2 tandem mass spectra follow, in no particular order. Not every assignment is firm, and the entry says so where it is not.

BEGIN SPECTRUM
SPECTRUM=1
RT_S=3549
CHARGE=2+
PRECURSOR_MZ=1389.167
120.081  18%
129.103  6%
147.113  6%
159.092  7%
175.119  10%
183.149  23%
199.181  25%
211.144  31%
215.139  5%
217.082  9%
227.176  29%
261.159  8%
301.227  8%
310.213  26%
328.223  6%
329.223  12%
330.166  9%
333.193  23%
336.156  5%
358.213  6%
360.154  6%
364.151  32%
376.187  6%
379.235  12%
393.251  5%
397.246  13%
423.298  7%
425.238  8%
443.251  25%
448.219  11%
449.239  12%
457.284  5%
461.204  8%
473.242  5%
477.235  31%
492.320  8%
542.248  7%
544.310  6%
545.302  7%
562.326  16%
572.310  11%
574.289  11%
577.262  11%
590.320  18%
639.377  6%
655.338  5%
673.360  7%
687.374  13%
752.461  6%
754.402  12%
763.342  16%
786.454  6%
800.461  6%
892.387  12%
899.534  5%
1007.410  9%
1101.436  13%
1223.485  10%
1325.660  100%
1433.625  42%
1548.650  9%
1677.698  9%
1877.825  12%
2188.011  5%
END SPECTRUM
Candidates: {"LITDFPIVSIEDPLSEDEWEDWK isolated at M+1": 0.99}
Formula: C128H186N26O43 | Explained intensity: 67% | Bonds covered: 18 of 22 | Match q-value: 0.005
Assigned peaks: F immonium at 120.081, y1-H2O at 129.103, y1 at 147.113, W immonium at 159.092, internal PI-CO at 183.149, a2 at 199.181, internal PI at 211.144, internal IT at 215.139, internal TD at 217.082, b2 at 227.176, b3-H2O at 310.213, b3 at 328.223, internal ITD at 330.166, y2 at 333.193, internal FPI at 358.213, internal DFP at 360.154, internal TDF at 364.151, internal PIVS at 397.246, b4-H2O at 425.238, b4 at 443.251, y3 at 448.219, internal FPIV at 457.284, internal TDFP at 461.204, internal DFPI at 473.242, internal ITDF at 477.235, internal PLSED at 542.248, a5 at 562.326, b5-H2O at 572.310, y4 at 577.262, b5 at 590.320, b6 at 687.374, y5 at 763.342, b7 at 800.461, y6 at 892.387, y7 at 1007.410, y9 at 1223.485, y11 at 1433.625, y12 at 1548.650, y13 at 1677.698, y15 at 1877.825

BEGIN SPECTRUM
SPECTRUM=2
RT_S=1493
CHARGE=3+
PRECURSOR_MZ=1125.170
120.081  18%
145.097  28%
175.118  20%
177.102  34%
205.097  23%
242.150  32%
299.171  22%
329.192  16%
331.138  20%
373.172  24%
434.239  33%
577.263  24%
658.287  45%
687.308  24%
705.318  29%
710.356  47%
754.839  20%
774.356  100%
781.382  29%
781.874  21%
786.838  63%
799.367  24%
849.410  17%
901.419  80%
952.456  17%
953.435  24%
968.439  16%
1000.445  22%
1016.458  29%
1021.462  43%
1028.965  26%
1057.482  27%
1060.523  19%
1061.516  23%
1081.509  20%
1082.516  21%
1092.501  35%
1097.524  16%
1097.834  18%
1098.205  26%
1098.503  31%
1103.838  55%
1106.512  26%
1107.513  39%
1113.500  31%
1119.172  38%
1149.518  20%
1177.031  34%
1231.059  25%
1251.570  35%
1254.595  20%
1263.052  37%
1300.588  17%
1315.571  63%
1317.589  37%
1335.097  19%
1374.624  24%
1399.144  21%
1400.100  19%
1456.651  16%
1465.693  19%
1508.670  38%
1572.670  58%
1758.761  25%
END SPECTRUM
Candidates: unassigned

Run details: Digestion enzyme: trypsin. The mass spectrometer was Q Exactive HF.